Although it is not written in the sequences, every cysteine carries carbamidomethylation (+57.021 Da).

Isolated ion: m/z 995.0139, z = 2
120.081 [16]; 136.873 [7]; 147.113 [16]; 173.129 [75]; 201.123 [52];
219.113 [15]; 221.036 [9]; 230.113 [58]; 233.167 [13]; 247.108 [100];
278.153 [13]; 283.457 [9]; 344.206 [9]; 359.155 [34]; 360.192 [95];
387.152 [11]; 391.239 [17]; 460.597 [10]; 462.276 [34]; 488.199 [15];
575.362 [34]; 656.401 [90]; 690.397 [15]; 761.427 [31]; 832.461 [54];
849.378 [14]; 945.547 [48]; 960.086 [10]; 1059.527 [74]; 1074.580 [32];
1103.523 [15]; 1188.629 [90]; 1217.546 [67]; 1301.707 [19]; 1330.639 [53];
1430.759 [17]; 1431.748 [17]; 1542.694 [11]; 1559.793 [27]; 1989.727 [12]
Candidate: TVTQEELNELAADIALMK (prob. 99%)
PTMs: none
Theoretical neutral mass: 1988.0136 Da
Mass error: -0.2 ppm
Intensity explained: 52%
Bonds covered: 15 of 17
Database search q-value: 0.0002
Taxon: Trichoplusia ni
Observed mass: 1988.013 Da
Peak labels: 147.113 = y1, 173.129 = a2, 201.123 = b2, 230.113 = internal TQ, 278.153 = y2, 359.155 = internal TQE, 387.152 = internal QEE, 391.239 = y3, 462.276 = y4, 488.199 = internal TQEE, 575.362 = y5, 690.397 = y6, 761.427 = y7, 832.461 = y8, 945.547 = y9, 1074.580 = y10, 1188.629 = y11, 1301.707 = y12, 1430.759 = y13, 1559.793 = y14

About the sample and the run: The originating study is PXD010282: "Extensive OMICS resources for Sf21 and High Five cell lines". Species listed for the study: Spodoptera frugiperda and Trichoplusia ni. The sample: strain: High Five; material: cells; extract: tryptic peptides, high pH reversed-phase prefractionated; method: MaxQuant Andromeda peak list, HCD FTMS. Cleavage enzyme: trypsin. Where isotope peaks gave a fragment's charge, it was converted to its singly charged m/z.